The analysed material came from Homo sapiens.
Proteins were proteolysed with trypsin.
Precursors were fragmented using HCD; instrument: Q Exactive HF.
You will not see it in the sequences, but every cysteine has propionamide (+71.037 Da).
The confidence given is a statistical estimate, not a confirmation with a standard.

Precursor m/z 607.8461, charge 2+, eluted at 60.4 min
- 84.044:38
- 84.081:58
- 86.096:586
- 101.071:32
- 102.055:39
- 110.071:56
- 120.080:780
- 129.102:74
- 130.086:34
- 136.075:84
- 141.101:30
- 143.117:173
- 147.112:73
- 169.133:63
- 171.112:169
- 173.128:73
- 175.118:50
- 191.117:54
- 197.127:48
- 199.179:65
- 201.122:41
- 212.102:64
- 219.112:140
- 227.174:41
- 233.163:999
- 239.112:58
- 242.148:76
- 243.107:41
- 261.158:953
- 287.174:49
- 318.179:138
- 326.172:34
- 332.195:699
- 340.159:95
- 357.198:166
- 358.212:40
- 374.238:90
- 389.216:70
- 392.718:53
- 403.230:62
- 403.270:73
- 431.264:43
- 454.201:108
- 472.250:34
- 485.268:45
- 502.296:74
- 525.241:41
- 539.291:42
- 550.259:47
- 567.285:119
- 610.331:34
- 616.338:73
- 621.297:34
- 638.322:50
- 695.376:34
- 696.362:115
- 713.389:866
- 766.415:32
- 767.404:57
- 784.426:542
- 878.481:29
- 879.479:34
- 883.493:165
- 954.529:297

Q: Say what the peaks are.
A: 147.11 is y1 | 374.24 is y3 | 616.34 is y5 | 357.20 is y6^2+ | 784.43 is y7 | 392.72 is y7^2+ | 883.49 is y8 | 954.53 is y9 | 261.16 is b2 | 332.20 is b3 | 431.26 is b4 | 502.30 is b5 | 713.39 is b7 | 129.10 is y1-H2O | 130.09 is y1-NH3 | 485.27 is y4-NH3 | 767.40 is y7-NH3 | 695.38 is b7-H2O | 696.36 is b7-NH3 | 233.16 is a2 | 403.27 is a4 | 143.12 is int AV-CO | 171.11 is int AV | 191.12 is int FA-CO | 212.10 is int PN | 219.11 is int FA | 242.15 is int AVA | 243.11 is int NQ | 318.18 is int FAV | 340.16 is int PNQ | 389.22 is int FAVA | 454.20 is int PNQN | 567.29 is int PNQNL | 84.04 is imm. Q-NH3 | 84.08 is imm. K-NH3 | 86.10 is imm. L/I | 101.07 is imm. Q | 120.08 is imm. F

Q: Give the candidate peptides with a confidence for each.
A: LFAVAPNQNLK
Confidence in the match: 99%

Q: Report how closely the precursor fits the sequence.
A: Error in ppm: -3.5 (calculated m/z 607.8482).

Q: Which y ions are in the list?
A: y1, y3, y5, y6, y7, y8 and y9.

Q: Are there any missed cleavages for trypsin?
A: No site was missed.

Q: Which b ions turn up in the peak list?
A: b2, b3, b4, b5 and b7.